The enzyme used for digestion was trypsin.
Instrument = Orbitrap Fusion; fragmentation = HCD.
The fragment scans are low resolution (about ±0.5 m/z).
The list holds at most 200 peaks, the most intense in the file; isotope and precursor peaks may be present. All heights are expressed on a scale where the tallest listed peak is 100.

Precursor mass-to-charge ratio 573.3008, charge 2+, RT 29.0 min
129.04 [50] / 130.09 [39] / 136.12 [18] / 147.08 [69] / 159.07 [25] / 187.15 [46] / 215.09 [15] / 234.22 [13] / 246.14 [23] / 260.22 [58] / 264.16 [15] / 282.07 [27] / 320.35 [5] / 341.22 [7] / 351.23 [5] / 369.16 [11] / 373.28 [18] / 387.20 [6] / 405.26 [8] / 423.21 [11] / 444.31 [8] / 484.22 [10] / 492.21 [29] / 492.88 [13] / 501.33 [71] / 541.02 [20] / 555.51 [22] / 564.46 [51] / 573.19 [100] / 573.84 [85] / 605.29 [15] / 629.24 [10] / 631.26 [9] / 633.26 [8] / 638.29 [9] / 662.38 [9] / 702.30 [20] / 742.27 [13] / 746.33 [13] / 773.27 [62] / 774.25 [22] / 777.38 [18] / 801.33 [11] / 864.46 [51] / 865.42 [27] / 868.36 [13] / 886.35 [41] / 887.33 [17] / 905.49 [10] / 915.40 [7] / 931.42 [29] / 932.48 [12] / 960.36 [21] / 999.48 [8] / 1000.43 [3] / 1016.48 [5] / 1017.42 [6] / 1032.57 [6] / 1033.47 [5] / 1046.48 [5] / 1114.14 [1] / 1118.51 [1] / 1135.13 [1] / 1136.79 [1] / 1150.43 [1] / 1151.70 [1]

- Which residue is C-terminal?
  K, lysine.

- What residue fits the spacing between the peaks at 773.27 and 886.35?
  A difference of 113.08 is observed; it matches leucine or isoleucine (L/I), residue mass 113.08.

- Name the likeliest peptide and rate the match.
  GSHSDFAAILK, probability 99%

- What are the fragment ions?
  y1 = 147.08, y2 = 260.22, y3 = 373.28, y4 = 444.31, y6 = 662.38, y7 = 777.38, y8 = 864.46, y9++ = 501.33, b3 = 282.07, b4 = 369.16, b5 = 484.22, b6 = 631.26, b7 = 702.30, b8 = 773.27, b8++ = 387.20, b9 = 886.35, b10 = 999.48, y1-H2O = 129.04, b3-H2O = 264.16, b4-H2O = 351.23, b9-H2O = 868.36, a4 = 341.22, prec-H2O++ = 564.46, b8 isotope = 774.25, y8 isotope = 865.42, b9 isotope = 887.33, b10 isotope = 1000.43

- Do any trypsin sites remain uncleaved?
  Missed sites: 0.

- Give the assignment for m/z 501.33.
  The peak at m/z 501.33 is the ion y9++, which here means the last 9 residues (HSDFAAILK), charge 2+.

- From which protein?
  Mitogen-activated protein kinase kinase kinase 13 (Map3k13, Q1HKZ5), residues 596 to 606.

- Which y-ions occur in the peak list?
  y1, y2, y3, y4, y6, y7, y8 and y9.